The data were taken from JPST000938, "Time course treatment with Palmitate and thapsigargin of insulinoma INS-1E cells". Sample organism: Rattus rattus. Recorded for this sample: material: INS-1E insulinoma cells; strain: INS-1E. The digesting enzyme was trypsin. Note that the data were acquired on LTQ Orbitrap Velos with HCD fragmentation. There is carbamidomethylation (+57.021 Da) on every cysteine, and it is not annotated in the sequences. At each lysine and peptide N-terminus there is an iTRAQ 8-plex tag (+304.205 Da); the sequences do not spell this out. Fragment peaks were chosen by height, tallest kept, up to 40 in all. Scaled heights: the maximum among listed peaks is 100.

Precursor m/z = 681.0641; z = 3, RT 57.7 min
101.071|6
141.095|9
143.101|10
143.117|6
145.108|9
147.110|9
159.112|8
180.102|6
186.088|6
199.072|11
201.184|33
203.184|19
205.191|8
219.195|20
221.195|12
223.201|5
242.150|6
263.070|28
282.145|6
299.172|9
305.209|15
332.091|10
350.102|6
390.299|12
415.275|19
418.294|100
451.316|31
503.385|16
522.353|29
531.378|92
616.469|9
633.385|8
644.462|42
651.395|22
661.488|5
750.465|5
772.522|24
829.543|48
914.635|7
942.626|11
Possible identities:
* LLLQGLM(+15.99)DSVEAK (prob. 99%)
Mods: oxidation on M7
Molecular formula: C76[13C]14H157N21[15N]2O27S
Monoisotopic mass: 2040.1750 Da
Explained intensity: 74%
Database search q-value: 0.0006
Neutral mass: 2040.170 Da
Peaks accounted for:
* 451.32 = y1 +K
* 522.35 = y2 +A
* 651.40 = y3 +E
* 750.47 = y4 +V
* 418.29 = b1 +L
* 531.38 = b2 +L
* 644.46 = b3 +L
* 772.52 = b4 +Q
* 829.54 = b5 +G
* 942.63 = b6 +L
* 633.39 = y3-H2O
* 390.30 = a1
* 503.39 = a2
* 616.47 = a3
* 914.64 = a6
* 186.09 = internal-QG
* 242.15 = internal-LQ
* 263.07 = internal-M(+15.99)D
* 299.17 = internal-LQG
* 332.09 = internal-M(+15.99)DS-H2O
* 350.10 = internal-M(+15.99)DS
* 101.07 = imm. Q
* 305.21 = intact tag